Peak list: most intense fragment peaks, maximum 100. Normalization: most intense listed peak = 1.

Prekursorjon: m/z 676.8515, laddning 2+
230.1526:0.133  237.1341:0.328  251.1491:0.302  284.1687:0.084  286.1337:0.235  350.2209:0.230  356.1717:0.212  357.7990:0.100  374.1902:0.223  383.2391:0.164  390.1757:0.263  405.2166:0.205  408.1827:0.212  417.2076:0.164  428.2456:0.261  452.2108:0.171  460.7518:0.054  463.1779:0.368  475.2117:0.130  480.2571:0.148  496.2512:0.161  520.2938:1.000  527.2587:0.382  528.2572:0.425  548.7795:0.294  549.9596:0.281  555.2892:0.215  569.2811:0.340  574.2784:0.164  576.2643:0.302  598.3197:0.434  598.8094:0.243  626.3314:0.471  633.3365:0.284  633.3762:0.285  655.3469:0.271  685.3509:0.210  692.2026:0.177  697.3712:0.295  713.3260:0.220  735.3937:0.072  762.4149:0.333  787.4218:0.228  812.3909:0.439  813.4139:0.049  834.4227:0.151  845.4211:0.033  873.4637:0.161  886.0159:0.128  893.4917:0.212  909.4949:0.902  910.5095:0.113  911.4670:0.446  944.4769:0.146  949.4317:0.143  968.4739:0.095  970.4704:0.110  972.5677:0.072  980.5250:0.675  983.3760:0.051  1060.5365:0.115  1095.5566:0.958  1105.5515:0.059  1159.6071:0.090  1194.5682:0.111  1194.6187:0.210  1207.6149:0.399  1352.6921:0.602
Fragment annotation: y2 284.1687, y3 383.2391, y4 520.2938, y5 633.3762, y6 762.4149, y7 909.4949, y8 980.5250, y9 1095.5566, y10 1194.6187, y11++ 633.3365, b9 970.4704, a3 230.1526, p 1352.6921, HVH internal 374.1902, DAFE internal 463.1779, FEIH internal 527.2587
Match: SAVDAFEIHVHK [0.99]
Matched intensity: 38%
Cleavages seen: 10 of 11

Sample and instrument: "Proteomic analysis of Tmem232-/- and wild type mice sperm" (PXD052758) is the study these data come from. The sample was taken from Mus musculus. Sample details: material: sperm from caudal epididymis; time: 8 weeks old; multiplexed genotypes: Tmem232 knockout and wild type. The proteins underwent trypsin digestion. Mass spectrometer used: timsTOF Pro. Multiply charged fragments may be listed at their singly charged m/z, since the data were charge-deconvoluted.